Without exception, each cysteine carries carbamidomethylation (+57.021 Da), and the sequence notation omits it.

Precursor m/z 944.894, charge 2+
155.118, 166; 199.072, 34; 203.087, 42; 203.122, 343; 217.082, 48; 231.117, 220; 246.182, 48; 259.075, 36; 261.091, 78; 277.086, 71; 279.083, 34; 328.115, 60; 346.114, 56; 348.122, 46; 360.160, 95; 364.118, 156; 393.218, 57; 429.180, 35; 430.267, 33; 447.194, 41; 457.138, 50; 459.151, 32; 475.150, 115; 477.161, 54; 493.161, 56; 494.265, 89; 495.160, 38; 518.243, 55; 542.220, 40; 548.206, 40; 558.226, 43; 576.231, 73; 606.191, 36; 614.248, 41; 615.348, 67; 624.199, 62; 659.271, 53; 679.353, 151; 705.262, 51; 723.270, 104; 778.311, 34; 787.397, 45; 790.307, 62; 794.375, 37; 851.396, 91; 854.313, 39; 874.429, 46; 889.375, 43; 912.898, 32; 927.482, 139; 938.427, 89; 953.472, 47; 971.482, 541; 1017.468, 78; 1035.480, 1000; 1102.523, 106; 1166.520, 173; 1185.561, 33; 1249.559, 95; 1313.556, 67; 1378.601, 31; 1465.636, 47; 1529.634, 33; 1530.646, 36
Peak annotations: 199.072 is internal ES-H2O; 203.122 is a2; 217.082 is internal ES; 231.117 is b2; 246.182 is y2; 259.075 is internal EM[Oxidation]-H2O; 261.091 is internal ME; 277.086 is internal EM[Oxidation]; 279.083 is internal M[Oxidation]M; 348.122 is internal MES; 360.160 is b3; 364.118 is internal SEM[Oxidation]; 393.218 is y3; 429.180 is b4-H2O; 430.267 is y4-CH4SO; 447.194 is b4; 493.161 is internal ESEM[Oxidation]; 494.265 is y4; 495.160 is internal SEM[Oxidation]M; 518.243 is y10^2; 542.220 is internal PSGDGQ; 558.226 is b5-H2O; 576.231 is b5; 615.348 is y6-CH4SO; 659.271 is b6-CH4SO; 705.262 is b6-H2O; 723.270 is b6; 787.397 is y8-CH4SO; 794.375 is y7; 851.396 is y8; 854.313 is b7; 874.429 is y9-CH4SO; 912.898 is prec-CH4SO^2; 938.427 is y9; 971.482 is y10-CH4SO; 1017.468 is y10-H2O; 1035.480 is y10; 1102.523 is y11-CH4SO; 1166.520 is y11; 1249.559 is y12-CH4SO; 1313.556 is y12; 1378.601 is y13-CH4SO; 1465.636 is y14-CH4SO; 1529.634 is y14; 1530.646 is y14 13C
Peptide call: VMESEM[Oxidation]MPSGDGQTM[Oxidation]VK 0.99
Elemental formula: C74H125N19O30S4
Bonds covered: 12 of 16
Neutral mass: 1887.773 Da
Stretches of unproven order: V1-M2, D11-Q13, V16-K17

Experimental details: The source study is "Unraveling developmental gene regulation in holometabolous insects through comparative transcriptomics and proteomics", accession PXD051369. The sample under study is from Bombyx mori. Sample details: material: whole animal; time: pupa, day 3 post-pupation; stage: pupa. Enzymatic digestion was performed using trypsin. The peptide ions were fragmented by HCD; the mass spectrometer was Orbitrap Exploris 480.